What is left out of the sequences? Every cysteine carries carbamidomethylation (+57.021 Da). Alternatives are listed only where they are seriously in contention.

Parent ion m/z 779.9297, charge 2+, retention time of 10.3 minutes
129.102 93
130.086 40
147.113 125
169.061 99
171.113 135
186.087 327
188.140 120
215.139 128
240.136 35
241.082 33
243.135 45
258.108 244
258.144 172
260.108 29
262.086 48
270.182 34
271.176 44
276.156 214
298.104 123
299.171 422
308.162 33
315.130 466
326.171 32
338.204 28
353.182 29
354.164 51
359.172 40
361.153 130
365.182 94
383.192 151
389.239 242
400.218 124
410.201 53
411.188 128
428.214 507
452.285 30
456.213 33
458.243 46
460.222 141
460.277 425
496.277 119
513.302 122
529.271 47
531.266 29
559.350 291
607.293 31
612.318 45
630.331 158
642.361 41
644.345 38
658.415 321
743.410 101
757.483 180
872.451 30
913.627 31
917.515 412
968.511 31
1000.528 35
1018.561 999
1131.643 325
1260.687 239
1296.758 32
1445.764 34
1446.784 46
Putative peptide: IGQEITCVVVAIEK
Reliability: confident, 99%
Mods: only the fixed ones | Molecular formula: C68H119N17O22S | Error: +0.8 ppm | Share of listed intensity explained: 80% | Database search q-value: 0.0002 | Source protein: Small ribosomal subunit protein bS1 (rpsA, P56008) | Residues: 502-515 | Order not shown by the fragments: none
Peak identities:
129.102,y1-H2O
130.086,y1-NH3
147.113,y1
171.113,b2
186.087,internal GQ
215.139,internal IT
243.135,internal EI
258.108,internal QE
258.144,y2-H2O
260.108,internal CV
262.086,internal TC
270.182,internal VVA
271.176,a3
276.156,y2
299.171,b3
315.130,internal GQE
359.172,internal CVV
361.153,internal TCV
389.239,y3
400.218,a4
410.201,b4-H2O
411.188,b4-NH3
428.214,b4
458.243,internal CVVV
460.222,internal TCVV
460.277,y4
559.350,y5
658.415,y6
757.483,y7
917.515,y8
1018.561,y9
1131.643,y10
1260.687,y11
1445.764,y13
1446.784,y13 M+1

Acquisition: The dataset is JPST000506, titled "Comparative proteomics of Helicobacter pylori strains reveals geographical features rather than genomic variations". Proteins were cut into peptides with trypsin.